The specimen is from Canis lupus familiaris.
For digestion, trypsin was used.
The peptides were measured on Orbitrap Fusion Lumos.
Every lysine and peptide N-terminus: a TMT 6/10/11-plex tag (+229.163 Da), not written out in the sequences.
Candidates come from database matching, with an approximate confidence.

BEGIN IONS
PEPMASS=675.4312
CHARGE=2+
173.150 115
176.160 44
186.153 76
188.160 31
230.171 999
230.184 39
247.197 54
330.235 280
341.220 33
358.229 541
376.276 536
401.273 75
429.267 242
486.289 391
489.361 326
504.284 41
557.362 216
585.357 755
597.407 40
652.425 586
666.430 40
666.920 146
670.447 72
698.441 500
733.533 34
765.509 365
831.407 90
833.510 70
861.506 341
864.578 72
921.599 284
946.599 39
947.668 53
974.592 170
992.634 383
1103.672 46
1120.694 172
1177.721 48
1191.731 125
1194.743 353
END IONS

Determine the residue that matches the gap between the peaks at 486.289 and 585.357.
The distance between the peaks is 99.068, which fits the residue mass of valine (V), 99.068.

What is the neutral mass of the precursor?
The expression (m/z − 1.00728) × 2 evaluates to 1348.848 Da.

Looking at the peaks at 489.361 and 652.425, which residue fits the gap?
Spacing 163.064 -> tyrosine (Y), residue mass 163.063.

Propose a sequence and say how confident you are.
{"QAGVIYLK": "99%"}

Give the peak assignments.
cleaved tag (230.171) | a1+ (330.235) | AGVI internal (341.220) | b1+ (358.229) | y1+ (376.276) | a2+ (401.273) | b2+ (429.267) | b3+ (486.289) | y2+ (489.361) | a4+ (557.362) | b4+ (585.357) | y3+ (652.425) | p-H2O++ (666.430) | p-NH3++ (666.920) | a5+ (670.447) | b5+ (698.441) | y4+ (765.509) | a6+ (833.510) | b6+ (861.506) | y5+ (864.578) | y6+ (921.599) | a7+ (946.599) | b7+ (974.592) | y7+ (992.634)

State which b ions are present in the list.
b1, b2, b3, b4, b5, b6 and b7.

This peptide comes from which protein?
Importin 7 (IPO7, A0A8C0S297), residues 54 to 61.